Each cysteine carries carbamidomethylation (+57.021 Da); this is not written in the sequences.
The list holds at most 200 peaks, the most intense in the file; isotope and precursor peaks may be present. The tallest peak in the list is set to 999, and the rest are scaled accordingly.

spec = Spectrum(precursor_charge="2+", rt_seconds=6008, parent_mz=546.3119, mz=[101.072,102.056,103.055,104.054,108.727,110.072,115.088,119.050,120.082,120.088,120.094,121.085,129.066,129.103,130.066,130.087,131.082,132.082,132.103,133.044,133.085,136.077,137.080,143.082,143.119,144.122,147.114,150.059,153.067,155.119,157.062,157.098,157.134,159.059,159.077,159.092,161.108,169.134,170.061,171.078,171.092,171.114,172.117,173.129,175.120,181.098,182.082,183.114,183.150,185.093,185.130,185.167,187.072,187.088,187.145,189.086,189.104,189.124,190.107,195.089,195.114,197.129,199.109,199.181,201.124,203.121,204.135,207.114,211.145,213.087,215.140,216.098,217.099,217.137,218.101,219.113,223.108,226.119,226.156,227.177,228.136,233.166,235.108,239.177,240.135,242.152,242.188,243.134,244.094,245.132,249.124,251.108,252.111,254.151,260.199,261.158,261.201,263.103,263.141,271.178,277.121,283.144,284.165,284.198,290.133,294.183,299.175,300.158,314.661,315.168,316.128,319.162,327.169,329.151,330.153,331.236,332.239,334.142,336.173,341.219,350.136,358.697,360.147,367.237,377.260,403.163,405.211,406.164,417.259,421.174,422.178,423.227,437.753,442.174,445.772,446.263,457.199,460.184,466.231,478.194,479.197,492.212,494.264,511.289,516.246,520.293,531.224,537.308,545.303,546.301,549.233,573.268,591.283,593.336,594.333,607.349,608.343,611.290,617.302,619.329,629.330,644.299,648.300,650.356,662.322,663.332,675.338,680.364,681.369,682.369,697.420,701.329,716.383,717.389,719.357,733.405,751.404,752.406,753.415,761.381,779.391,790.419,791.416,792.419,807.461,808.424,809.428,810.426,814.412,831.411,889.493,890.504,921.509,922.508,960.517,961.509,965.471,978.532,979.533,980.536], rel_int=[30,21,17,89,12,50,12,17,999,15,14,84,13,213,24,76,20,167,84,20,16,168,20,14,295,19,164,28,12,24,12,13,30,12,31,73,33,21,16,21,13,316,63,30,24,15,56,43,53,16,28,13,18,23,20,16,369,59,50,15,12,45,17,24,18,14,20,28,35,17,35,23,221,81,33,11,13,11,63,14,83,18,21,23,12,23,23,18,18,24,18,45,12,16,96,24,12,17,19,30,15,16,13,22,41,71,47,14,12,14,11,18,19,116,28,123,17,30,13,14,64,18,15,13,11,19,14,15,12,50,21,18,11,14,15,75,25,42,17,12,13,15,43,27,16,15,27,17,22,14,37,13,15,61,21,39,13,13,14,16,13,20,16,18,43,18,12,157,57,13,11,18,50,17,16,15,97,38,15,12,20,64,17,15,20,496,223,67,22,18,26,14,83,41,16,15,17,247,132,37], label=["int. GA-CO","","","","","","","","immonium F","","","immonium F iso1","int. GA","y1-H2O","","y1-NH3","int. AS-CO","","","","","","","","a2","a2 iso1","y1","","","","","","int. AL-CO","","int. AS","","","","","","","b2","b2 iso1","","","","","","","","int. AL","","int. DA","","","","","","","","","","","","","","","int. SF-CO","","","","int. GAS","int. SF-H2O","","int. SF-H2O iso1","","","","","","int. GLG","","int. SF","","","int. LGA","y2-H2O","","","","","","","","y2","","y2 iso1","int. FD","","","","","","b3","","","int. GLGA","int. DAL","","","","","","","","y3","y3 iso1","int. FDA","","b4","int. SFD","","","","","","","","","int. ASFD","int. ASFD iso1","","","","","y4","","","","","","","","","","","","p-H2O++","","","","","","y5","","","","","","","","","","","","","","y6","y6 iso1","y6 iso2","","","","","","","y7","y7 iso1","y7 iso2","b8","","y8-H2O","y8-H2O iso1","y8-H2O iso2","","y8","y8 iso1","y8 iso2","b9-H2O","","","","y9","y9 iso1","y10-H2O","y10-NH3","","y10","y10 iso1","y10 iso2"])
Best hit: LGLGASFDALK
Confidence: very high
Mods: none; Elemental formula: C50H82N12O15; Monoisotopic mass: 1090.6023 Da; Mass error: +6.4 ppm; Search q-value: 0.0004; Measured neutral mass: 1090.609 Da; Order taken from the database: none

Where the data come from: Organism of origin: Candida albicans. Sample details: material: isolated mitochondria; extract: FASP trypsin digest. Proteins were subjected to digestion with trypsin. Instrument and fragmentation method: LTQ Orbitrap Elite, HCD.